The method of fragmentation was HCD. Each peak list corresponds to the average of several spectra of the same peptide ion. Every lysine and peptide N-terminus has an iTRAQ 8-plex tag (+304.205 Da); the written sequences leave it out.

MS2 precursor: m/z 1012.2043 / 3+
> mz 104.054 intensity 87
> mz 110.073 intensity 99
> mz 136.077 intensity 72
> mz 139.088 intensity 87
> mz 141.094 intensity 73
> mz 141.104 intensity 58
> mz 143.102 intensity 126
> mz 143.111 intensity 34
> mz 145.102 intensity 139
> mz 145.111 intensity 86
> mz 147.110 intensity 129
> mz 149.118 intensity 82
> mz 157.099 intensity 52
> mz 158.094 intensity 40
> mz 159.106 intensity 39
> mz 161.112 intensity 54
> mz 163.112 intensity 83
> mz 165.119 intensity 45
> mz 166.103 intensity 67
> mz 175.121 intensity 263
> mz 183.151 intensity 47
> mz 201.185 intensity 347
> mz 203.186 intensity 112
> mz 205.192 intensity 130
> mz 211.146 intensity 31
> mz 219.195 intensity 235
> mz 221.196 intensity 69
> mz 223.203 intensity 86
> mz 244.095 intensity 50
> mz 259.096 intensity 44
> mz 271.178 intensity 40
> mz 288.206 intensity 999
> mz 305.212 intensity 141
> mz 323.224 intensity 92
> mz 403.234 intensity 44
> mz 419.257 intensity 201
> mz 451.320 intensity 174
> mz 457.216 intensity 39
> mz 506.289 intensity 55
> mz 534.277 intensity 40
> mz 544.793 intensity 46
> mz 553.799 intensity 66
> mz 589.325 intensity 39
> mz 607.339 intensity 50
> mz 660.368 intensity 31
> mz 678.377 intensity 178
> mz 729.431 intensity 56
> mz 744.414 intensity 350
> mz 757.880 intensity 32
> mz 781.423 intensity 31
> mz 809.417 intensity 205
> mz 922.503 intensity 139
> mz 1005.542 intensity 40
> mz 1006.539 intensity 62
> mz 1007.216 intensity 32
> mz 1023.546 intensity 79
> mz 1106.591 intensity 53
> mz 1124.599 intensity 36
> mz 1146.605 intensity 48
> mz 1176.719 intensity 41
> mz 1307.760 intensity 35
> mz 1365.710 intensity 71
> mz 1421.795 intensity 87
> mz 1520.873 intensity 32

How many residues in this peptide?
Length: 21 residues.

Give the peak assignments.
- y1 +R, 175.121
- y2 +L, 288.206
- y3 +D, 403.234
- y4 +M, 534.277
- y6 +PI, 744.414
- y7 +K, 1176.719
- y8 +M, 1307.760
- y9 +N, 1421.795
- y10 +V, 1520.873
- y14^2+, 1006.539
- b1 +N, 419.257
- b2 +S, 506.289
- b3 +T, 607.339
- b4 +A, 678.377
- b5 +M, 809.417
- b6 +L, 922.503
- b7 +T, 1023.546
- b8 +T, 1124.599
- y1-NH3, 158.094
- y2-NH3, 271.178
- b3-H2O, 589.325
- b4-H2O, 660.368
- b7-H2O, 1005.542
- b8-H2O, 1106.591
- b19-NH3^2+, 1365.710
- a5, 781.423
- internal-PI-CO, 183.151
- internal-PI, 211.146
- internal-NE, 244.095
- internal-PIMD, 457.216
- Imm-M, 104.054
- whole tag, 305.212

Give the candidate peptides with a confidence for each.
NSTAMLTTFNEVNMKPIMDLR, 0.99

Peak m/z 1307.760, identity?
m/z 1307.760 is assigned as y8, that is, the last 8 residues (MKPIMDLR), charge 1+.

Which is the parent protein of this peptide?
Dihydrolipoyllysine-residue succinyltransferase component of 2-oxoglutarate dehydrogenase complex (sucB, P0AFG6), residues 197 to 217.

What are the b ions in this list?
b1, b2, b3, b4, b5, b6, b7 and b8.